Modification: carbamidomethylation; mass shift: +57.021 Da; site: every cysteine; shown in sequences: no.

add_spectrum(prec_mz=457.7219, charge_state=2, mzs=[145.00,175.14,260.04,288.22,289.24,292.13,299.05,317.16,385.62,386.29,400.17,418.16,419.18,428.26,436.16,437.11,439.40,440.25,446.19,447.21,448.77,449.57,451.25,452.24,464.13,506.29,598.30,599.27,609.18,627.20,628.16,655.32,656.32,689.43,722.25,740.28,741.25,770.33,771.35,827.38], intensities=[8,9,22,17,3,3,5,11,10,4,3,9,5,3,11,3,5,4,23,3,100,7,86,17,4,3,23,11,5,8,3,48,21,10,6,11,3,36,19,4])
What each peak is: b2 = 145.00, y1 = 175.14, b3 = 260.04, y2 = 288.22, b4-H2O = 299.05, b4 = 317.16, y6²⁺ = 385.62, a5 = 436.16, b5-H2O = 446.19, b5-H2O M+1 = 447.21, precursor-H2O²⁺ = 448.77, y3 = 451.25, y3 M+1 = 452.24, b5 = 464.13, y4 = 598.30, y4 M+1 = 599.27, b6-H2O = 609.18, b6 = 627.20, b6 M+1 = 628.16, y5 = 655.32, y5 M+1 = 656.32, b7-H2O = 722.25, b7 = 740.28, b7 M+1 = 741.25, y6 = 770.33, y6 M+1 = 771.35, y7 = 827.38
Candidate peptides:
1. SGDGFYIR (confident, 99%)
Molecular formula: C41H59N11O13
Bond coverage: 7 of 7
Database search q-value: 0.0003

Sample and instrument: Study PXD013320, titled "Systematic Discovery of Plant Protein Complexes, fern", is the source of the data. The sample is from Ceratopteris richardii. The sample: run type: fraction series; material: frond extract; extract: native extract, size exclusion chromatography. The digest was prepared with trypsin. Which instrument? Orbitrap Fusion. Fragment masses are of low resolution, good to about 0.5 m/z.